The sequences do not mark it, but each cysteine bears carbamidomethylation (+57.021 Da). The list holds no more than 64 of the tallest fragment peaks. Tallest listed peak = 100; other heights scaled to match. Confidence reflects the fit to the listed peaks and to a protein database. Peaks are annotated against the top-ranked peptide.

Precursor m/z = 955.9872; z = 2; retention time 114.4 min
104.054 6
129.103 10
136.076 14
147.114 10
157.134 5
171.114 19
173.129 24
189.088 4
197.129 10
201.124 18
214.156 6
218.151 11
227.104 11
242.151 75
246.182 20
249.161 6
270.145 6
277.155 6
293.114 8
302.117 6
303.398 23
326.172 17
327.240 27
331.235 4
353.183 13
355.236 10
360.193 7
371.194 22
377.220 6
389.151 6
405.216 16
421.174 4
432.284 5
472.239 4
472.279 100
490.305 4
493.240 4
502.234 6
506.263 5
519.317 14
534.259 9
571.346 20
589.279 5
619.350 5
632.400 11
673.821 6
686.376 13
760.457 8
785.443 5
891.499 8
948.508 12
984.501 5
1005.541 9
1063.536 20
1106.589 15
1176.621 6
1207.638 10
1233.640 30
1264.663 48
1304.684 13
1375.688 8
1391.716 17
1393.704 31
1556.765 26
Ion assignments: 104.05 -> M immonium, 129.10 -> y1-H2O, 136.08 -> Y immonium, 147.11 -> y1, 173.13 -> a2, 201.12 -> b2, 246.18 -> y2, 270.15 -> b3-H2O, 326.17 -> int VPE, 371.19 -> b4-H2O, 472.28 -> y4, 502.23 -> b5-H2O, 571.35 -> y5, 686.38 -> y6, 785.44 -> y7, 948.51 -> y8, 1063.54 -> y9, 1176.62 -> y10, 1233.64 -> y11, 1304.68 -> y12, 1391.72 -> y13
ID: SISTMSAGIDYVDVPEVK, 90%
PTMs: none
Precursor mass error: +13.4 ppm
Intensity explained: 43%
Backbone bonds with an ion: 13 of 17
Further peaks fit a co-eluting peptide: IGAIYEGTTNMQLSTIAK (2+), giving 171.11 -> b2, 218.15 -> y2, 242.15 -> b3, 331.24 -> y3, 355.24 -> b4, 432.28 -> y4, 519.32 -> y5, 632.40 -> y6, 760.46 -> y7, 891.50 -> y8, 1005.54 -> y9, 1106.59 -> y10, 1207.64 -> y11, 1264.66 -> y12, 1393.70 -> y13, 1556.77 -> y14

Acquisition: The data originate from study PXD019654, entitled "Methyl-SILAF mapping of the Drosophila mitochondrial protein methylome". The sample analysed here came from Drosophila melanogaster. The proteins had been digested by trypsin. Which fragmentation method? HCD.